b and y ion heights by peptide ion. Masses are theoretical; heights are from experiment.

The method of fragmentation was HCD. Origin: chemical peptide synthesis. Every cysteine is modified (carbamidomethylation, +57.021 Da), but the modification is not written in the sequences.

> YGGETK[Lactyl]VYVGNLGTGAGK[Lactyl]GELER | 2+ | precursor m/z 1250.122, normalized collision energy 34
1430.723,1000 (y14)
1146.575,914 (y11)
175.119,908 (y1)
1639.796,816 (b16)
860.447,628 (y7)
407.156,603 (b4)
603.310,542 (y5)
417.246,500 (y3)
988.506,497 (y9)
708.320,479 (b6)
807.388,406 (b7)
1259.659,356 (y12)
1529.792,346 (y15)
1692.855,331 (y16)
304.162,330 (y2)
1373.702,326 (y13)
278.114,282 (b3)
1089.553,235 (y10)
221.092,205 (b2)
508.204,190 (b5)
687.355,151 (y13^2)
803.426,136 (y6)
931.484,114 (y8)
820.402,110 (b16^2)
1069.520,88 (b9)

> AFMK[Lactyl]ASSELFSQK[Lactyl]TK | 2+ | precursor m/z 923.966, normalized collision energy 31
810.436,1000 (y6)
663.367,742 (y5)
219.113,663 (b2)
1139.594,660 (y9)
350.153,535 (b3)
248.160,517 (y2)
923.520,472 (y7)
550.269,462 (b4)
1226.626,387 (y10)
147.113,383 (y1)
1297.663,375 (y11)
1052.562,281 (y8)
448.277,235 (y3)
1497.780,184 (y12)
795.371,181 (b7)
576.335,122 (y4)
700.332,89 (b12^2)
708.339,72 (b6)
621.307,60 (b5)
636.302,46 (b11^2)

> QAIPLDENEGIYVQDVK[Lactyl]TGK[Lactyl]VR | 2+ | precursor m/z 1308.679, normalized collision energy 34
1436.774,1000 (y11)
1174.643,714 (y9)
931.557,568 (y7)
1273.711,497 (y10)
1606.880,394 (y13)
200.103,390 (b2)
1046.584,381 (y8)
313.187,376 (b3)
175.119,295 (y1)
832.489,279 (y6)
531.325,203 (y4)
1549.858,197 (y12)
632.373,146 (y5)
1735.922,131 (y14)
1979.008,107 (y16)
1849.965,101 (y15)

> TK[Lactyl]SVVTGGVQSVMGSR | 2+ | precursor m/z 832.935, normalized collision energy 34
1078.531,1000 (y11)
1363.700,708 (y14)
1177.599,687 (y12)
977.483,513 (y10)
302.171,481 (b2)
389.203,340 (b3)
1276.668,248 (y13)
175.119,142 (y1)
920.462,131 (y9)
764.372,124 (y7)
319.172,85 (y3)
450.213,81 (y4)
636.313,80 (y6)
488.271,54 (b4)
863.440,43 (y8)
549.281,35 (y5)
1346.698,29 (b13)
587.340,16 (b5)
262.151,16 (y2)

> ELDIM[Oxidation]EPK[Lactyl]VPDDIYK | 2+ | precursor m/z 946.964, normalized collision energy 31
750.367,1000 (y6)
1146.604,551 (y9)
358.161,367 (b3)
310.176,201 (y2)
849.435,191 (y7)
147.113,190 (y1)
538.287,164 (y4)
573.806,160 (y9^2)
618.280,131 (b5)
1275.647,131 (y10)
243.134,119 (b2)
471.245,101 (b4)
423.260,94 (y3)
1049.551,93 (y8)
653.314,55 (y5)
525.279,52 (y8^2)
1422.682,52 (y11)
1044.492,43 (b8)
1143.560,26 (b9)
747.323,22 (b6)
1240.613,21 (b10)
792.379,18 (b13^2)
1650.793,15 (y13)

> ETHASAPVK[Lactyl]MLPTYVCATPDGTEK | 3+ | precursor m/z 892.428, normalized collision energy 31
497.254,1000 (b9^2)
646.304,790 (y6)
793.384,532 (b8)
1124.541,518 (b10)
993.500,496 (b9)
1237.625,453 (b11)
747.352,416 (y7)
597.263,382 (b6)
434.225,298 (y4)
562.774,280 (b10^2)
818.389,211 (y8)
526.226,169 (b5)
147.113,137 (y1)
276.155,137 (y2)
439.194,133 (b4)
619.316,123 (b11^2)
1223.093,64 (y22^2)
368.156,62 (b3)
718.366,46 (b13^2)
849.432,42 (b15^2)
1435.725,32 (b13)
1200.564,30 (b22^2)
694.315,24 (b7)
1334.677,24 (b12)
347.661,23 (b7^2)
719.830,20 (y13^2)
1119.045,15 (y20^2)
1697.857,13 (b15)
799.898,9 (b14^2)
1064.016,6 (b19^2)
1040.010,4 (y18^2)
964.966,4 (b17^2)
667.842,2 (b12^2)

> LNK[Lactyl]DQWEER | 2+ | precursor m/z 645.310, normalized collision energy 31
862.369,1000 (y6)
1062.485,744 (y7)
747.342,585 (y5)
619.283,507 (y4)
304.162,461 (y2)
175.119,407 (y1)
433.204,383 (y3)
228.134,376 (b2)
428.250,296 (b3)
1176.528,213 (y8)
531.746,198 (y7^2)
588.768,114 (y8^2)
543.277,60 (b4)
558.254,42 (b8^2)
671.336,30 (b5)
857.415,9 (b6)
986.458,7 (b7)
310.145,4 (y4^2)
1115.500,3 (b8)
374.175,3 (y5^2)

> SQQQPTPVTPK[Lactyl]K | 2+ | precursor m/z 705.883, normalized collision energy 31
939.551,1000 (y8)
444.282,732 (y3)
216.098,520 (b2)
741.451,425 (y6)
344.156,380 (b3)
545.329,234 (y4)
472.215,171 (b4)
371.229,162 (y6^2)
147.113,114 (y1)
347.229,113 (y2)
842.498,68 (y7)
670.315,66 (b6)
1195.668,61 (y10)
1067.609,52 (y9)
866.437,33 (b8)
632.830,26 (b11^2)
421.753,23 (y7^2)
967.484,11 (b9)
1064.537,6 (b10)
569.268,6 (b5)
598.338,3 (y10^2)

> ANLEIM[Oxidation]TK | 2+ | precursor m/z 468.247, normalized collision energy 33
186.087,1000 (b2)
508.280,909 (y4)
637.323,611 (y5)
395.196,484 (y3)
750.407,445 (y6)
248.160,323 (y2)
147.113,196 (y1)
299.171,78 (b3)
864.450,34 (y7)
375.707,21 (y6^2)
428.214,13 (b4)